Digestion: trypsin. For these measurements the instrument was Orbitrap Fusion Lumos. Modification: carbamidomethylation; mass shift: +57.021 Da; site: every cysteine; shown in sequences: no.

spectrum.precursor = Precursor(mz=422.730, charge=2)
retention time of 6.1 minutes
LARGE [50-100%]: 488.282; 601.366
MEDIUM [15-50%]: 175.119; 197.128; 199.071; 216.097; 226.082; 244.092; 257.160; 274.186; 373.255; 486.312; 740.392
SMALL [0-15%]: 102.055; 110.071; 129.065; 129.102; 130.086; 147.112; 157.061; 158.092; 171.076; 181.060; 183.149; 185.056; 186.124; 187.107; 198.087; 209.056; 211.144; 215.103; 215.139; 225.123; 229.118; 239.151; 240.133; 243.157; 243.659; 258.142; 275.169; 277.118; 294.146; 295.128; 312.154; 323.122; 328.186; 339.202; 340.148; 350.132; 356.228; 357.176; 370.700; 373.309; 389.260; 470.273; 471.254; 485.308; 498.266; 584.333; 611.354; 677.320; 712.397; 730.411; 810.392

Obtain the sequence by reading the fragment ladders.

Since the precursor at m/z 422.730 has charge 2+, its neutral mass is 843.445 Da.

Series: y; read from: C-terminus; start: water plus a proton (19.018):
y1 175.119: +156.101 = R
y2 274.186: +99.067 = V
y3 373.255: +99.069 = V
y4 488.282: +115.027 = D
y5 601.366: +113.084 = L/I
y6 730.411: +129.045 = E
Whole peptide (MH+) minus the last y ion: 114.04 = N

b ladder as read from the N-terminus, with a proton (1.007) as the base:
b2 244.092: +243.085 = a gap that could be D + Q, or E + N, or G + W
b3 357.176: +113.084 = L/I

NEIDVVR, calculated mass 843.445 Da, is the peptide that was matched. Telling L from I takes more than these masses.

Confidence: firm
Fragment matches: 102.055 is immonium E | 158.092 is y1-NH3 | 175.119 is y1 | 187.107 is DV-CO internal | 215.103 is DV internal | 216.097 is a2 | 226.082 is b2-H2O | 229.118 is ID internal | 244.092 is b2 | 257.160 is y2-NH3 | 274.186 is y2 | 328.186 is IDV internal | 340.148 is b3-NH3 | 356.228 is y3-NH3 | 357.176 is b3 | 373.255 is y3 | 470.273 is y4-H2O | 471.254 is y4-NH3 | 488.282 is y4 | 584.333 is y5-NH3 | 601.366 is y5 | 712.397 is y6-H2O | 730.411 is y6